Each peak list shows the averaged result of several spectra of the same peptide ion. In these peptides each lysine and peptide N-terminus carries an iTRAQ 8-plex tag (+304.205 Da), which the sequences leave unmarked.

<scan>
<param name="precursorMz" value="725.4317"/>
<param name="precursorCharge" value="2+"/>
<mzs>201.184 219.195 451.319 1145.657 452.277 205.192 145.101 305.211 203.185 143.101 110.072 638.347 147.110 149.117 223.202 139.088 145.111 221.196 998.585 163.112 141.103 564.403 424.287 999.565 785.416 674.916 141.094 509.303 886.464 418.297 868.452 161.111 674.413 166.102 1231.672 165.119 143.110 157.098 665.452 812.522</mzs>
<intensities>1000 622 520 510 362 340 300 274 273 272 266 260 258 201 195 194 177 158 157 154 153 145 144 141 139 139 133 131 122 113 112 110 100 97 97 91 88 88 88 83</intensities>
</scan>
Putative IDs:
1) FGEFTLK: secure
Mods: only the fixed ones
Monoisotopic mass: 1448.8489 Da
Protein: Orotate phosphoribosyltransferase (pyrE, P0A7E3)
Protein positions: 20-26
Taxon: Escherichia coli
Explained peaks:
- 451.319: y1
- 452.277: b1
- 305.211: cleaved tag
- 638.347: b3
- 998.585: y6
- 564.403: y2
- 424.287: a1
- 785.416: b4
- 509.303: b2
- 886.464: b5
- 868.452: b5-H2O
- 665.452: y3
- 812.522: y4

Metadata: Sample source (organism): Escherichia coli. Fragmented using HCD.